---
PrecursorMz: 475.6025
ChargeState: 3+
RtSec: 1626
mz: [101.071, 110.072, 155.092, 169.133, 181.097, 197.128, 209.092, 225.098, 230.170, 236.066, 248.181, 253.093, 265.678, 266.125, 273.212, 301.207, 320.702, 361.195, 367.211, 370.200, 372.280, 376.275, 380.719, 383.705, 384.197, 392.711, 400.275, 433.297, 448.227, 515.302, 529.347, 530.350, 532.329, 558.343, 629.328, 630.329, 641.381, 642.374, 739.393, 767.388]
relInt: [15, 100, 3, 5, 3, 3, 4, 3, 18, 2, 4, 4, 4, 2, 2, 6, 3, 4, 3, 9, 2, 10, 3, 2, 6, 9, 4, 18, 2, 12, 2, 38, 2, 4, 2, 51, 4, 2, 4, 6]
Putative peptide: (+229.16)-AVDDHQPGK(+229.16)
Assignment confidence: firm, 99%
Competing matches: nothing close
Chemical formula: C56[13C]8H103N15[15N]2O19
Mass error: +2.2 ppm
Intensity explained: 82%
Bonds covered: 8 of 8
Source protein: Ubiquinone biosynthesis O-methyltransferase, mitochondrial (COQ3, A0A5F9CKT2)
Species: Oryctolagus cuniculus
Neutral mass: 1423.786 Da
Order not fixed by the main ion series: none
Annotation: [(101.071, "immonium Q"), (110.072, "immonium H"), (225.098, "int DH-CO"), (230.170, "whole tag"), (253.093, "int DH"), (265.678, "y3++"), (266.125, "int HQ"), (273.212, "a1"), (301.207, "b1"), (372.280, "a2"), (376.275, "y1"), (384.197, "b5++"), (400.275, "b2"), (433.297, "y2"), (448.227, "b6++"), (515.302, "b3"), (530.350, "y3"), (630.329, "b4"), (641.381, "y4-NH3"), (739.393, "a5"), (767.388, "b5")]

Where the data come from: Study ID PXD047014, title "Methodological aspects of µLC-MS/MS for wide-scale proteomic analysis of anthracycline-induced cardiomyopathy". Sampled organism(s): Oryctolagus cuniculus. Recorded for this sample: strain: New Zealand White; material: left ventricular myocardium; tmt channels: daunorubicin-treated and saline control, 3 animals each. The digest was prepared with trypsin. Note that the data were acquired on Q Exactive with HCD fragmentation.